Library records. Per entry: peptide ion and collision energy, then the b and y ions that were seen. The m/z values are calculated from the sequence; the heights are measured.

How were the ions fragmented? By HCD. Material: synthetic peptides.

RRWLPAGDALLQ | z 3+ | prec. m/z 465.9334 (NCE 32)
147.076=400 y1
260.160=70 y2
476.759=1000 b8²⁺
512.278=620 b9²⁺
568.820=540 b10²⁺
612.373=30 b4
625.362=90 b11²⁺
952.511=10 b8
1023.548=50 b9
1136.632=20 b10

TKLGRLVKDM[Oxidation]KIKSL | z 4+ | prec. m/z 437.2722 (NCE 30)
132.102=90 y1
186.124=10 b5³⁺
219.134=120 y2
230.150=100 b2
343.234=30 b3
347.229=50 y3
368.225=180 y6²⁺
448.806=20 b8²⁺
460.313=50 y4
467.287=10 b12³⁺
468.618=160 y12³⁺
489.786=10 y8²⁺
506.319=1000 b9²⁺
509.985=60 b13³⁺
538.996=50 b14³⁺
539.320=50 y9²⁺
549.011=170 y14³⁺
588.408=20 y5
643.884=20 b11²⁺
702.424=110 y12²⁺
735.443=10 y6
758.966=10 y13²⁺
768.509=10 b7

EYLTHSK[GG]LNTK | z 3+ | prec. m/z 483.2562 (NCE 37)
147.113=410 y1
248.160=480 y2
293.113=40 b2
362.203=430 y3
471.262=1000 y7²⁺
475.287=430 y4
521.786=590 y8²⁺
578.328=190 y9²⁺
659.859=20 y10²⁺
717.425=200 y5
804.457=950 y6
941.516=170 y7
1042.564=50 y8